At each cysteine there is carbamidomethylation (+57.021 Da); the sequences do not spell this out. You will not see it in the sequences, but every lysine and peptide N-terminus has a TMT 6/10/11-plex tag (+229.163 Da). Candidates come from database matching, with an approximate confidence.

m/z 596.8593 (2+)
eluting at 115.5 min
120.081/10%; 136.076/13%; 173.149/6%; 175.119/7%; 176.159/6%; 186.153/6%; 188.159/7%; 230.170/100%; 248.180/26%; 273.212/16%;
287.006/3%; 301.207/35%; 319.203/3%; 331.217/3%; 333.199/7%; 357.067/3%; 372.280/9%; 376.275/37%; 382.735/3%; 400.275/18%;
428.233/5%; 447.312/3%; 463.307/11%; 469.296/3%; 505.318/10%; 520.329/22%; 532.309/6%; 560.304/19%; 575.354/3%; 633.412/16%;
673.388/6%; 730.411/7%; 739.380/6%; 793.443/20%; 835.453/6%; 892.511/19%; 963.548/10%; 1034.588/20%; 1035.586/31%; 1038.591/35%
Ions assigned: 230.170 (intact tag) | 273.212 (a(1)) | 301.207 (b(1)) | 372.280 (a(2)) | 376.275 (y(1)) | 400.275 (b(2)) | 463.307 (y(2)) | 520.329 (y(3)) | 532.309 (a(3)) | 560.304 (b(3)) | 633.412 (y(4)) | 673.388 (b(4)) | 730.411 (b(5)) | 793.443 (y(5)) | 892.511 (y(6))
ID: AVCLGSK, 99%
PTMs: only the fixed ones
Formula: C46[13C]8H95N11[15N]2O14S
Share of listed intensity explained: 59%
Cleavages seen: 6 of 6
From protein: Protein arginine N-methyltransferase 9 (PRMT9, Q6P2P2)
Position in protein: 173-179

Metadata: The sample is from Homo sapiens. Sample conditions: material: lung tissue; clinical group: never-smoker lung adenocarcinoma without EGFR or ALK alteration; extract: tryptic peptides, high-pH reversed-phase fraction, global proteome; fraction: 17. The protease here was trypsin. Instrument and fragmentation method: Q Exactive, HCD.